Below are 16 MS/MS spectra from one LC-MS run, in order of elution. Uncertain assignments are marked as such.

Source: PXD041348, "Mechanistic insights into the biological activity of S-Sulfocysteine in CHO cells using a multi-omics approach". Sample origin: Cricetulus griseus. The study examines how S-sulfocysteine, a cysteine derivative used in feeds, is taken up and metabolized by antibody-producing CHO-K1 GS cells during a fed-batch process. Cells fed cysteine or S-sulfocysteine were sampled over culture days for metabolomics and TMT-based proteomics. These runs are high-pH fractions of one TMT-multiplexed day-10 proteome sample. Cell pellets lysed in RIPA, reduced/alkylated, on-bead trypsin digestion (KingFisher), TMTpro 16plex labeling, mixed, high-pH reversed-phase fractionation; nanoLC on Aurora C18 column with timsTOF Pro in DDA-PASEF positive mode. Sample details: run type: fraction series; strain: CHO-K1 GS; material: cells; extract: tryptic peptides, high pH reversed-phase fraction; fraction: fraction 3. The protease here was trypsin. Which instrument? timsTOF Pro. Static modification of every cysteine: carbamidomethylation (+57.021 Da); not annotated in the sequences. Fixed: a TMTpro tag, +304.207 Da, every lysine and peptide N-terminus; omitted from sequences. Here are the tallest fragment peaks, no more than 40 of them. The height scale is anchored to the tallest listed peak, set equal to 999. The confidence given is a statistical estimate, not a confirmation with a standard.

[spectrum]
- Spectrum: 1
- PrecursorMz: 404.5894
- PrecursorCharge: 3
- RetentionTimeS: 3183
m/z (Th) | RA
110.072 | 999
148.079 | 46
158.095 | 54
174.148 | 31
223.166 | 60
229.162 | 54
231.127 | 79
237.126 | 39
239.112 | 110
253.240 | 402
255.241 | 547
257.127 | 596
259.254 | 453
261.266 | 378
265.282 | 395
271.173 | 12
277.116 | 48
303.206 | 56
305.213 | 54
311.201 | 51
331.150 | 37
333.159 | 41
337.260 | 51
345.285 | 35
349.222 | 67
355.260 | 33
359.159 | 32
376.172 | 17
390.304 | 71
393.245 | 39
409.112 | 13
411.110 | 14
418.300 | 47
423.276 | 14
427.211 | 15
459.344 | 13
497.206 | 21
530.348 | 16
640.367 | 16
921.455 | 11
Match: IHQQIIR (prob. 60%)
Explained peaks: immonium H = 110.07; y1-NH3 = 158.10; y2-NH3 = 271.17; cleaved tag = 305.21; a1 = 390.30; b1 = 418.30; y5-NH3 = 640.37

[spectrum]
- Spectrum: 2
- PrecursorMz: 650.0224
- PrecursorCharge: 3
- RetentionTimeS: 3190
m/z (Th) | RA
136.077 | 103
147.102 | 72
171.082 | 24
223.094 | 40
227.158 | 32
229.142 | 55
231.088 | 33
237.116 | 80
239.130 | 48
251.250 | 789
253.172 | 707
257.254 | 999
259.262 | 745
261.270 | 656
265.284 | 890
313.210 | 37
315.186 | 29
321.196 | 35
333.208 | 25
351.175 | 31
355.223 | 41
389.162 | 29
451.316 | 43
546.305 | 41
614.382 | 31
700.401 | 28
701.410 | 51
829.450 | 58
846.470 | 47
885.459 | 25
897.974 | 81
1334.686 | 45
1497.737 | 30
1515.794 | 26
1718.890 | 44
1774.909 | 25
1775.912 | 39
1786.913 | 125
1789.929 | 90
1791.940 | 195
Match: QRQEICQSYK (prob. 90%)
Precursor error: -2.0 ppm
Explained peaks: immonium Y = 136.08; y1 = 451.32; y2 = 614.38; b3-NH3 = 700.40; y3 = 701.41; b4-NH3 = 829.45; b4 = 846.47; b8 = 1334.69; b9 = 1497.74; y9 = 1515.79

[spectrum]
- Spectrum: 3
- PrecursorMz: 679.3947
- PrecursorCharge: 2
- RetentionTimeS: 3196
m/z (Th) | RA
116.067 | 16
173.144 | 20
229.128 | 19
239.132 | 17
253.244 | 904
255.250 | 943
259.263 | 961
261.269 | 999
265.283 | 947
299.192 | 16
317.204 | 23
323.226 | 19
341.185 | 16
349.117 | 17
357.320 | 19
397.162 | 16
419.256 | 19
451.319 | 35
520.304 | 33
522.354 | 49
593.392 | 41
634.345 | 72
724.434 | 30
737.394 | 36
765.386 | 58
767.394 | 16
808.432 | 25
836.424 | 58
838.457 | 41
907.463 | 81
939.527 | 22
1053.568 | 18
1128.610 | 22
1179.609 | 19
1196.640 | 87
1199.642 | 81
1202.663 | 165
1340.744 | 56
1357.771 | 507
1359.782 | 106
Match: NTNMAAK (prob. 90%)
Precursor error: +5.0 ppm
Explained peaks: b1 = 419.26; y1 = 451.32; b2 = 520.30; y2 = 522.35; y3 = 593.39; b3 = 634.35; y4 = 724.43; a4 = 737.39; b4 = 765.39; a5 = 808.43; b5 = 836.42; b6 = 907.46; y6 = 939.53; parent = 1357.77

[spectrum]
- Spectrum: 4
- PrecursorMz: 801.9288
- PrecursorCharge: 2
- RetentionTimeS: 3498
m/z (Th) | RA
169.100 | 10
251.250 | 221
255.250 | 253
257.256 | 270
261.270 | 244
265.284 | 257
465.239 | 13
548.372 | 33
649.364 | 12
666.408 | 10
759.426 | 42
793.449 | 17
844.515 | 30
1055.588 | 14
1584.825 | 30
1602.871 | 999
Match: CIACQNTK (prob. 90%)
Precursor error: -5.3 ppm
Explained peaks: b1 = 465.24; b3 = 649.36; y3 = 666.41

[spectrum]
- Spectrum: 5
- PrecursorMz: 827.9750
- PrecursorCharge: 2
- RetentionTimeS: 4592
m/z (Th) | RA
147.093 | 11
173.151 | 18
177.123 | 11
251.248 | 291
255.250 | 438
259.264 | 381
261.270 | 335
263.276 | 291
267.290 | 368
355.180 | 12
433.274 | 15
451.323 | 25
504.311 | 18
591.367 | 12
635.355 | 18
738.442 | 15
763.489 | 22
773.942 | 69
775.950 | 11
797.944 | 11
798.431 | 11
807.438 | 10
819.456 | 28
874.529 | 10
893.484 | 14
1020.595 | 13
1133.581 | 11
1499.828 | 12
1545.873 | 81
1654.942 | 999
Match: QAMQEQLAK (prob. 90%)
Precursor error: -0.9 ppm
Explained peaks: b1 = 433.27; y1 = 451.32; b2 = 504.31; b3 = 635.36; y4 = 763.49; parent-NH3^2 = 819.46; y5-H2O = 874.53; y6 = 1020.60; b7 = 1133.58; parent = 1654.94

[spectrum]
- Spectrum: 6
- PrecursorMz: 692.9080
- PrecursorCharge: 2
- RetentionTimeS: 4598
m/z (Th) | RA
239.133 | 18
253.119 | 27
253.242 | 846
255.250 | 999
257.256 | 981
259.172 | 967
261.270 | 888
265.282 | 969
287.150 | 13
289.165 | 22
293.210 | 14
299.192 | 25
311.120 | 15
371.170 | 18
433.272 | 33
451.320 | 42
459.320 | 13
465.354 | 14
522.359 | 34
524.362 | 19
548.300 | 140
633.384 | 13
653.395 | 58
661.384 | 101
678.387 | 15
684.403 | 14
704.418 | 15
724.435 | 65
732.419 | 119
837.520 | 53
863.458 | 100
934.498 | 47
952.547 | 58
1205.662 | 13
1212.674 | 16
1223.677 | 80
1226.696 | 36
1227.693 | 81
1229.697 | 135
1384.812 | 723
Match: QDIAMAK (prob. 90%)
Precursor error: -1.9 ppm
Explained peaks: b1 = 433.27; y1 = 451.32; y2 = 522.36; b2 = 548.30; a3 = 633.38; y3 = 653.40; b3 = 661.38; parent-NH3^2 = 684.40; y4 = 724.44; b4 = 732.42; y5 = 837.52; b5 = 863.46; b6 = 934.50; y6 = 952.55; parent = 1384.81

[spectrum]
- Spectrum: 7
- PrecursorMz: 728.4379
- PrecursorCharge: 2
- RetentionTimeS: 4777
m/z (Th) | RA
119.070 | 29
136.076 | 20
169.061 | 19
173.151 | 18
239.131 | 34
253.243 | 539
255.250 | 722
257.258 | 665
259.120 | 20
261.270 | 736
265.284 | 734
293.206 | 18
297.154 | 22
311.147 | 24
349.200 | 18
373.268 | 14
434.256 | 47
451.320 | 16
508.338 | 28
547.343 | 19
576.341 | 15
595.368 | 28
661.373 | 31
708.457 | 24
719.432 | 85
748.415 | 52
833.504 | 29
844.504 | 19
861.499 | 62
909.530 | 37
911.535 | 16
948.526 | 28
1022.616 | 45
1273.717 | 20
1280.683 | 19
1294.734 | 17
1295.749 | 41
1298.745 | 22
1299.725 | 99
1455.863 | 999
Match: EINSLSGK (prob. 90%)
Precursor error: +1.6 ppm
Explained peaks: b1 = 434.26; y1 = 451.32; y2 = 508.34; b2 = 547.34; y3 = 595.37; y4 = 708.46; parent-H2O^2 = 719.43; b4 = 748.42; a5 = 833.50; b5 = 861.50; y6 = 909.53; b6 = 948.53; y7 = 1022.62; parent = 1455.86

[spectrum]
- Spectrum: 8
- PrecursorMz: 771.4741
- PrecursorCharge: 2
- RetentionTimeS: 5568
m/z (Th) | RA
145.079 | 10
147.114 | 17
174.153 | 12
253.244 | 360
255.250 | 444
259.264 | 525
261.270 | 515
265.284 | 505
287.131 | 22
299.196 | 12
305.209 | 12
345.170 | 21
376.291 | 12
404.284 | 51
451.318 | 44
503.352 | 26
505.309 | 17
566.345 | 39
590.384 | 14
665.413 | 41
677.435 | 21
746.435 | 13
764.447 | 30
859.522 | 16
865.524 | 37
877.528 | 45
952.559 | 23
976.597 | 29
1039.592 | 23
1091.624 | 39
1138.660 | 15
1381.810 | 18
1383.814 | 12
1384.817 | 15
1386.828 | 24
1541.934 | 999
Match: VVSSSIVDK (prob. 90%)
Precursor error: +1.0 ppm
Explained peaks: a1 = 376.29; b1 = 404.28; y1 = 451.32; b2 = 503.35; y2 = 566.35; b3 = 590.38; y3 = 665.41; b5-H2O = 746.44; b5 = 764.45; b6-H2O = 859.52; y5 = 865.52; b6 = 877.53; y6 = 952.56; b7 = 976.60; y7 = 1039.59; b8 = 1091.62; y8 = 1138.66; parent = 1541.93

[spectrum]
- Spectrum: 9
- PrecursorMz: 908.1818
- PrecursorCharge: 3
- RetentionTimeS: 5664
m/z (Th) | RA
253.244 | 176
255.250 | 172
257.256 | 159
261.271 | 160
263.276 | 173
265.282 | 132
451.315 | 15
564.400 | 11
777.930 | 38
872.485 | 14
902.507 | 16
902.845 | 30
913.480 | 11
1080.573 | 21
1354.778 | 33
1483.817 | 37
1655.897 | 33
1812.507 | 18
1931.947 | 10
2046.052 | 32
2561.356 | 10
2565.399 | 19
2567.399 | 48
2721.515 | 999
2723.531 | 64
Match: TKDSSVQEATSTSDILK (prob. 90%)
Precursor error: +0.7 ppm
Explained peaks: y1 = 451.32; y2 = 564.40; b9^2 = 777.93; parent-NH3^3 = 902.51; parent-NH3^3 M+1 = 902.85; b12-H2O^2 = 913.48; b7 = 1354.78; b8 = 1483.82; b10 = 1655.90; b14 = 2046.05

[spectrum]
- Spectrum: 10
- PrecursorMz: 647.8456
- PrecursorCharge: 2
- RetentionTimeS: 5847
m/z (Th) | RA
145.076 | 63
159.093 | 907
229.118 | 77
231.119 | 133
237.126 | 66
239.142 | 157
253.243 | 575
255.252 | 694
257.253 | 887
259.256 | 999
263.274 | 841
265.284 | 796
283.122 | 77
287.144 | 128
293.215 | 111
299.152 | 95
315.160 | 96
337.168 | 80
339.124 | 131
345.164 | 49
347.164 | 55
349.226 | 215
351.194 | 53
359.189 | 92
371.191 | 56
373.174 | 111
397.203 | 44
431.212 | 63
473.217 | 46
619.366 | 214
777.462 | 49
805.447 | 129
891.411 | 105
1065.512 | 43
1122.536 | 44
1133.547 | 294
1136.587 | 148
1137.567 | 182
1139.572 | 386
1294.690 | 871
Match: VSQWWER (prob. 90%)
Precursor error: -1.9 ppm
Explained peaks: immonium W = 159.09; y3-NH3 = 473.22; b3 = 619.37; a4 = 777.46; b4 = 805.45; y6 = 891.41; parent = 1294.69

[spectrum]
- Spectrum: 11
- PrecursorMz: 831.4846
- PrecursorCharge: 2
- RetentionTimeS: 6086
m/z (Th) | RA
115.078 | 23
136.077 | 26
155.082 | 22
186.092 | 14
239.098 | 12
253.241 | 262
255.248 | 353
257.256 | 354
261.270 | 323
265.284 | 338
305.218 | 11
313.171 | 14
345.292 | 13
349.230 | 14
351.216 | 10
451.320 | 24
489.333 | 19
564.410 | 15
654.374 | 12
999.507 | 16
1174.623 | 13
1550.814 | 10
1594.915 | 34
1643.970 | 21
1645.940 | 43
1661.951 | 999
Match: TFTESEVLK (prob. 90%)
Precursor error: +0.8 ppm
Protein: C-1-tetrahydrofolate synthase, cytoplasmic (A0A8C2QHC3)
Explained peaks: y1 = 451.32; y2 = 564.41; b3 = 654.37; b6 = 999.51; parent = 1661.95

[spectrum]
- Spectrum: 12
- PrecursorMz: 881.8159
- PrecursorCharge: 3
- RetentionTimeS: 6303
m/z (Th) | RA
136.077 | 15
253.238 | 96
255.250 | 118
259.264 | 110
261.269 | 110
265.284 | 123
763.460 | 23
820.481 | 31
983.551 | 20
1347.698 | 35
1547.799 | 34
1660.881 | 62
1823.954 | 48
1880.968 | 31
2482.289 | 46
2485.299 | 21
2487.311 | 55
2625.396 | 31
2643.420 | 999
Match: TFLRPSPEDEAIYGPNTK (prob. 90%)
Precursor error: +2.2 ppm
Explained peaks: immonium Y = 136.08; y4 = 763.46; y5 = 820.48; y6 = 983.55; b11 = 1547.80; b12 = 1660.88; b13 = 1823.95; b14 = 1880.97; parent = 2643.42

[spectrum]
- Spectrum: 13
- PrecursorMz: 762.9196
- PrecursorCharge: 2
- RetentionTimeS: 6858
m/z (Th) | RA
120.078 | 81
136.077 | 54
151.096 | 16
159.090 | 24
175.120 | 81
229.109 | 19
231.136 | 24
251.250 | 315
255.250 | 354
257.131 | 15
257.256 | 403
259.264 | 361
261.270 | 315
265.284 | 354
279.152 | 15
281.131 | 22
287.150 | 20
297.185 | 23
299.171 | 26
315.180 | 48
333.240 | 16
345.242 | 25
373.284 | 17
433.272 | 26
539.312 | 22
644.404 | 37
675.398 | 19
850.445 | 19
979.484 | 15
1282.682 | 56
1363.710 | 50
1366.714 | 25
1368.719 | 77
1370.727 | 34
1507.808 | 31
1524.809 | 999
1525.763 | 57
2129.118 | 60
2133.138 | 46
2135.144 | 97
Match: QIEETLANFR (prob. 90%)
Precursor error: -1.4 ppm
Explained peaks: immonium F = 120.08; y1 = 175.12; b1 = 433.27; b3 = 675.40; y7 = 850.45; y8 = 979.48

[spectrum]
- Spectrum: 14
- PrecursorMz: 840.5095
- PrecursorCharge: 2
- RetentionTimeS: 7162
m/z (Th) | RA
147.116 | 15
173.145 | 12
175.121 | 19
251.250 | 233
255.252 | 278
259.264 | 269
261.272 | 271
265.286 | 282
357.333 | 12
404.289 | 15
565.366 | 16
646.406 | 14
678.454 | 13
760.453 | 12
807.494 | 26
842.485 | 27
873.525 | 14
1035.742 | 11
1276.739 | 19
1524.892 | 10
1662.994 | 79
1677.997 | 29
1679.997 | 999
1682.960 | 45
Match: VLENIELNK (prob. 90%)
Precursor error: -4.2 ppm
Protein: Eukaryotic translation initiation factor 3 subunit L (EIF3L, G3I505)
Explained peaks: b1 = 404.29; y2 = 565.37; b3 = 646.41; y3 = 678.45; b4 = 760.45; y4 = 807.49; b5 = 873.53; y8 = 1276.74

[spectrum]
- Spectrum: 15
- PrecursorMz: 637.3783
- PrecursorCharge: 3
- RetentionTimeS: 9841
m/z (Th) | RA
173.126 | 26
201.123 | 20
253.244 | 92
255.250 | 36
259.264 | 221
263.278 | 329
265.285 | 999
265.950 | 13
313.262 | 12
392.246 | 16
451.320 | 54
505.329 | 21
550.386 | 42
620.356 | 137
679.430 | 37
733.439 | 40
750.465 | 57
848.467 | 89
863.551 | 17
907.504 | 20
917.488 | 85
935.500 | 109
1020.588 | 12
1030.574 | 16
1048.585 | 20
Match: SLDLNSIIAEVK (prob. 90%)
Precursor error: -13.1 ppm
Explained peaks: b1 = 392.25; y1 = 451.32; b2 = 505.33; y2 = 550.39; b3 = 620.36; y3 = 679.43; b4 = 733.44; y4 = 750.47; y5 = 863.55; b6-NH3 = 917.49; b7-NH3 = 1030.57

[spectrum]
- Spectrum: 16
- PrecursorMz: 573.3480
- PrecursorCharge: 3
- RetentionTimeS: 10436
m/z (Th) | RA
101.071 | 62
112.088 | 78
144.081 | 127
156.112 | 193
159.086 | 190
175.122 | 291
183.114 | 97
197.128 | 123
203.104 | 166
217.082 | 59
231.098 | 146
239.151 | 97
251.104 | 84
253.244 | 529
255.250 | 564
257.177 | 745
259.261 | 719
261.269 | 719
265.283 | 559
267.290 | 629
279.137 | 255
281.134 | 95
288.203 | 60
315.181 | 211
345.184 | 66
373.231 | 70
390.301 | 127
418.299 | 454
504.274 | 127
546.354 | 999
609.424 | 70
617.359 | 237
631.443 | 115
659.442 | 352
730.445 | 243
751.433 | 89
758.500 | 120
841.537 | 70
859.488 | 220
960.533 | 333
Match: IQIVTEIISEIR (prob. 99%)
Precursor error: -5.1 ppm
Explained peaks: immonium Q = 101.07; immonium R-NH3 = 112.09; y1 = 175.12; y2 = 288.20; a1 = 390.30; b1 = 418.30; y4 = 504.27; b2 = 546.35; y5 = 617.36; a3 = 631.44; b3 = 659.44; y6 = 730.45; b4 = 758.50; b5-H2O = 841.54; y7 = 859.49; y8 = 960.53